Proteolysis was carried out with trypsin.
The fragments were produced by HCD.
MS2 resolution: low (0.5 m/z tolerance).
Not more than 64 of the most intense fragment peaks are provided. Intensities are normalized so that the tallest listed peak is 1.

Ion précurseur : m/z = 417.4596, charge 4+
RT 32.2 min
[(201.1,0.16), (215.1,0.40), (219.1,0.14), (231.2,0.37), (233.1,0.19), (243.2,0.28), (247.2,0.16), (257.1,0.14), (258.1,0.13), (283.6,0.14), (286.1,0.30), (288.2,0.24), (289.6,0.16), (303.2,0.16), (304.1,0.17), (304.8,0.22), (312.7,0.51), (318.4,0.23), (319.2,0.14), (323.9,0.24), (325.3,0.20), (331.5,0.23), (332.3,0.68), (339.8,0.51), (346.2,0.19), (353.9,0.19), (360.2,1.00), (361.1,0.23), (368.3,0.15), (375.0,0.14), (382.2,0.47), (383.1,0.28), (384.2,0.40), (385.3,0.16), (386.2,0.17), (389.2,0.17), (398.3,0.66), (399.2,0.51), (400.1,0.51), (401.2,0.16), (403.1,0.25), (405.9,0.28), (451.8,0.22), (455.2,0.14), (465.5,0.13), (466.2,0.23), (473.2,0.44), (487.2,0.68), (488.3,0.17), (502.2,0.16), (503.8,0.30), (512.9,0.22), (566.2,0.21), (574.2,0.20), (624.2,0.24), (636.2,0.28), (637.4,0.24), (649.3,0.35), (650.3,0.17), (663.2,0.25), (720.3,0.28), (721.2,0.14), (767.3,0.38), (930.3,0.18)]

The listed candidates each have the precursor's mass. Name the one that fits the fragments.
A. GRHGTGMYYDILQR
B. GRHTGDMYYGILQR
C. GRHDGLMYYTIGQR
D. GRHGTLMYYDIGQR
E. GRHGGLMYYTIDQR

Chosen: C (GRHDGLMYYTIGQR). Tally of matched b and y ions: 5 for A, 7 for B, 15 for C, 5 for D and 7 for E.

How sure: almost certain
Fragment ions: y2-NH3 286.1 | y2 303.2 | y3 360.2 | y3 13C 361.1 | b7²⁺ 384.2 | y4-H2O 455.2 | b4 466.2 | y4 473.2 | y5 574.2 | b6 636.2 | y6-NH3 720.3 | y6-NH3 13C 721.2 | b7 767.3 | b8 930.3